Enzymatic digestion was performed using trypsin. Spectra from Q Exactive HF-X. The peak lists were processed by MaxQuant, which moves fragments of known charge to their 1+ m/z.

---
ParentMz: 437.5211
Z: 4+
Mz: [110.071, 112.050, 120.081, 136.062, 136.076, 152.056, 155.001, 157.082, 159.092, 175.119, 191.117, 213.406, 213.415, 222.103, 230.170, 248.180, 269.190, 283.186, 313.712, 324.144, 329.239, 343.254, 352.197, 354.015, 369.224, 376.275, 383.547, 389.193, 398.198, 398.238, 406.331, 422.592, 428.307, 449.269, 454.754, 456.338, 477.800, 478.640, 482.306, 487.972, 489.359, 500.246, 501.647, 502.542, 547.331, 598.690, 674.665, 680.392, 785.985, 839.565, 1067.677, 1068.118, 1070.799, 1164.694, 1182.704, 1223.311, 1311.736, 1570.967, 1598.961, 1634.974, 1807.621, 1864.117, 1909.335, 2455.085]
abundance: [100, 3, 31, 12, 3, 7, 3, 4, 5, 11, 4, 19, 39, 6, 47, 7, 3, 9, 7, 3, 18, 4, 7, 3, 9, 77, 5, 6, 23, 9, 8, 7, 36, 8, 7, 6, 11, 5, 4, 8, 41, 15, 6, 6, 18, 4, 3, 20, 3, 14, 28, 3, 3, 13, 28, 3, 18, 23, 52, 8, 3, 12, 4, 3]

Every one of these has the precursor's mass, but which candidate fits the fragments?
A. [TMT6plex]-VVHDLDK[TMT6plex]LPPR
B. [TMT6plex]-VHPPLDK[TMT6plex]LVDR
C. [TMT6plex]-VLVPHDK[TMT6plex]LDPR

(A)
Totals of matched b and y ions: 13 for A, 2 for B and 2 for C.

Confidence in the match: confident
Fragment matches: 110.071 -> immonium H, 175.119 -> y1, 230.170 -> intact tag, 283.186 -> b3++, 329.239 -> b1, 352.197 -> y3-NH3, 369.224 -> y3, 422.592 -> b7+++, 428.307 -> b2, 454.754 -> b6++, 477.800 -> y6++, 482.306 -> y4, 680.392 -> b4, 839.565 -> y5, 1067.677 -> y7, 1164.694 -> y8-H2O, 1182.704 -> y8